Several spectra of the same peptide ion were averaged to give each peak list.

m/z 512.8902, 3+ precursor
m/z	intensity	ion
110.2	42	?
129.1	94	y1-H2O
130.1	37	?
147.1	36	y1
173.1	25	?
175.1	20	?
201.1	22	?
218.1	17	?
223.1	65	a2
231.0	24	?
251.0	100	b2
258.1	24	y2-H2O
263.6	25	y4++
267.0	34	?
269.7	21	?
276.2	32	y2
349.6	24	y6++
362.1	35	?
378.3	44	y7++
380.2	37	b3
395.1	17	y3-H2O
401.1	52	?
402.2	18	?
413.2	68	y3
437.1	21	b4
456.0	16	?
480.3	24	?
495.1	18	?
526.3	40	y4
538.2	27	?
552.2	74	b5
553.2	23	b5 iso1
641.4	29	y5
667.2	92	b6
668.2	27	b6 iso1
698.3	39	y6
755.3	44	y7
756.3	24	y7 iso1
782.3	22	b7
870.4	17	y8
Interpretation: HLEGDDDGGDIHEK
Confidence: secure, 99%
Mods: none
Monoisotopic mass: 1535.6488 Da
Bond coverage: 12 of 13
Order taken from the database: H1-L2

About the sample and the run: The sample was prepared from Zea mays. Fragmentation | HCD. Fragment masses are of low resolution, good to about 0.5 m/z.